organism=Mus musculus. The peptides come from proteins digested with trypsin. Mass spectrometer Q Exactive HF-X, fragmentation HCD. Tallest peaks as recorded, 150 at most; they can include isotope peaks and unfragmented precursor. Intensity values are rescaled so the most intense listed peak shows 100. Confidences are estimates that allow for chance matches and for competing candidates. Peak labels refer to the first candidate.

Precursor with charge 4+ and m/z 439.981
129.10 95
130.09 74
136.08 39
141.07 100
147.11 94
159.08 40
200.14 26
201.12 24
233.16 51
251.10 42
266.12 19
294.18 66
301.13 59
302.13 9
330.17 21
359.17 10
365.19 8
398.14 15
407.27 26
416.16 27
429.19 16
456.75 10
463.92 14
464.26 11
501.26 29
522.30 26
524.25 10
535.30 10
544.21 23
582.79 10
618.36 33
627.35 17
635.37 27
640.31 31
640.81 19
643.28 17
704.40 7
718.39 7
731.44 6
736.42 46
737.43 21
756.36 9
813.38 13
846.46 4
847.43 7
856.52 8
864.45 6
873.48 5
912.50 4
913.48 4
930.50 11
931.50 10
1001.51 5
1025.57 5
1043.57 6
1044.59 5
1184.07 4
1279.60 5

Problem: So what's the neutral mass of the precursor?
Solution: 1755.895 Da, the result of (m/z minus 1.00728) times 4.

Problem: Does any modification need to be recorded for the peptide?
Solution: None.

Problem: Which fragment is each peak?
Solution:
129.10,y1-H2O
130.09,y1-NH3
136.08,immonium Y
147.11,y1
159.08,a2
294.18,y2
330.17,int(TLD)
365.19,int(HQV)
407.27,y3
416.16,int(DYH)
429.19,int(YHQ)
456.75,y8-H2O++
522.30,y4
544.21,int(DYHQ)
627.35,y11-NH3++
635.37,y5
704.40,y12++
736.42,y6
737.43,y6 13C
873.48,y7
912.50,y8-H2O
913.48,y8-NH3
930.50,y8
931.50,y8 13C
1025.57,y9-H2O
1043.57,y9

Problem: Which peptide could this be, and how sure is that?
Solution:
* ADYHQVLGHTLDIFK (confident)

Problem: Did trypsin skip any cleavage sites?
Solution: Missed cleavages: none.